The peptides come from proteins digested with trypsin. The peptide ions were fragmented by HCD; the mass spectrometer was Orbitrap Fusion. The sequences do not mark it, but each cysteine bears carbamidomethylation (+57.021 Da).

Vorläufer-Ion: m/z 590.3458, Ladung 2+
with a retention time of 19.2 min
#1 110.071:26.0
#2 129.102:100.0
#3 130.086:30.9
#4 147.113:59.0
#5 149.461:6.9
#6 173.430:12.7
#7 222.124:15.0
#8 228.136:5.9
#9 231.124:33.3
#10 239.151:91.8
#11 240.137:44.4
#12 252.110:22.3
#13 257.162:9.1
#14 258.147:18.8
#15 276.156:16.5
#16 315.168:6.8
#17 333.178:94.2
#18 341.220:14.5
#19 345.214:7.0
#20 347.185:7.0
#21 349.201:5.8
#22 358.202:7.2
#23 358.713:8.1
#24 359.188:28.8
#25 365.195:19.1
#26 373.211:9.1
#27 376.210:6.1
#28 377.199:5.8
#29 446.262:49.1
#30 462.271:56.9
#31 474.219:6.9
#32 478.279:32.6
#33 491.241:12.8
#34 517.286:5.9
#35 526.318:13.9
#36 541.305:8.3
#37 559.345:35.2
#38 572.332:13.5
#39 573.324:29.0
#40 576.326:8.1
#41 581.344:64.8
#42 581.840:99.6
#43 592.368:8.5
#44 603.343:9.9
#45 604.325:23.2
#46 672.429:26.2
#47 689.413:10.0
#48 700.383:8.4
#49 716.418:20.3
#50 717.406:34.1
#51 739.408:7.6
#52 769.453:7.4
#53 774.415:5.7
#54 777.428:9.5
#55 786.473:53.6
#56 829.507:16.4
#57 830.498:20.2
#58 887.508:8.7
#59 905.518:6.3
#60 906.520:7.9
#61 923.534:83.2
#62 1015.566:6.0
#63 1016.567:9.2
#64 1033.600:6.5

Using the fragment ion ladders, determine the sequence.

Charge 2+ and m/z 590.3458 put the neutral mass of the precursor at 1178.677 Da.

y ions read from the C-terminal end; the starting point is water plus a proton (19.018):
y1 147.113: +128.095 = K
y2 276.156: +129.043 = E
y3 333.178: +57.022 = G
y4 446.262: +113.084 = L/I
y5 559.345: +113.083 = L/I
y6 672.429: +113.084 = L/I
y7 786.473: +114.044 = N
y8 923.534: +137.061 = H
What remains between the final y ion and the whole peptide (MH+)? 256.15 = possibly K + Q

Partial sequence: [gap 256.15]HNLLLGEK. Each L may be isoleucine.

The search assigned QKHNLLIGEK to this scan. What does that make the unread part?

Gap 256.15 -> QK (256.154)
The whole peptide comes to 1178.677 Da, against 1178.677 measured.

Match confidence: 0.99
Interpreted peaks: 147.113 y1 | 276.156 y2 | 333.178 y3 | 446.262 y4 | 559.345 y5 | 672.429 y6 | 786.473 y7 | 923.534 y8 | 462.271 y8^2 | 526.318 y9^2 | 257.162 b2 | 129.102 y1-18 | 130.086 y1-17 | 258.147 y2-18 | 315.168 y3-18 | 769.453 y7-17 | 905.518 y8-18 | 239.151 b2-18 | 240.137 b2-17 | 376.210 b3-18 | 377.199 b3-17 | 491.241 b4-17 | 603.343 b5-18 | 604.325 b5-17 | 716.418 b6-18 | 717.406 b6-17 | 358.713 b6-18^2 | 829.507 b7-18 | 830.498 b7-17 | 887.508 b8-17 | 1015.566 b9-18 | 581.344 precursor-18^2 | 581.840 precursor-17^2 | 228.136 NL internal | 252.110 HN internal | 341.220 NLL internal | 365.195 HNL internal | 478.279 HNLL internal | 110.071 immonium H